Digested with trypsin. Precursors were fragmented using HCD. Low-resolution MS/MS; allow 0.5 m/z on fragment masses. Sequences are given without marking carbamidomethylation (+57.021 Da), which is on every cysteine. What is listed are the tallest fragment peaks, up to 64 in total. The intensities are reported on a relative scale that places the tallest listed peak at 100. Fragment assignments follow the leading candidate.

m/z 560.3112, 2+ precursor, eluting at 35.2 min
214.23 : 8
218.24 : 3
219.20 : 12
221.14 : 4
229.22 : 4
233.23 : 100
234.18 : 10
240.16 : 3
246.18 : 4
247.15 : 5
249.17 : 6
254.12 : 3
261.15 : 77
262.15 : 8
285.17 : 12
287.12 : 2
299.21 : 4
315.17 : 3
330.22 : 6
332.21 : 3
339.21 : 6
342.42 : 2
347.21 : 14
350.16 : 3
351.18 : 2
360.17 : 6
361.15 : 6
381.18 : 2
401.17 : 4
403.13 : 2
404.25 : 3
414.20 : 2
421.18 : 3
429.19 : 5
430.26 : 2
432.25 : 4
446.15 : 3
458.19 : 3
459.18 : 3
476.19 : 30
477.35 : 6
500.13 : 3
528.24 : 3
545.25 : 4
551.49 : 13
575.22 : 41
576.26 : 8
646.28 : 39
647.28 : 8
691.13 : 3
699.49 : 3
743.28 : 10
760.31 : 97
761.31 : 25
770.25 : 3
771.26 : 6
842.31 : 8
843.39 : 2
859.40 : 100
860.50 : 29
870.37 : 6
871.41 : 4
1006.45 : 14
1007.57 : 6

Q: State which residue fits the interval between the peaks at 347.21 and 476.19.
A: With a residue mass of 129.04, glutamate (E) matches the gap of 128.98.

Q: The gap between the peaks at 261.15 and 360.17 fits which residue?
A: Spacing 99.02 -> valine (V), residue mass 99.07.

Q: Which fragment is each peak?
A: 246.18 = y2; 347.21 = y3; 476.19 = y4; 575.22 = y5; 646.28 = y6; 760.31 = y7; 859.40 = y8; 1006.45 = y9; 261.15 = b2; 360.17 = b3; 545.25 = b5; 330.22 = y3-NH3; 458.19 = y4-H2O; 743.28 = y7-NH3; 528.24 = b5-NH3; 233.23 = a2; 332.21 = a3; 446.15 = a4; 551.49 = p-H2O²⁺; 477.35 = y4 iso1; 576.26 = y5 iso1; 647.28 = y6 iso1; 761.31 = y7 iso1; 860.50 = y8 iso1; 1007.57 = y9 iso1

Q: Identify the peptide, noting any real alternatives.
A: LFVNAVETAR
Estimated confidence: 0.99

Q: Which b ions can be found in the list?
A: b2, b3 and b5.

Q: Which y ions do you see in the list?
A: y2, y3, y4, y5, y6, y7, y8 and y9.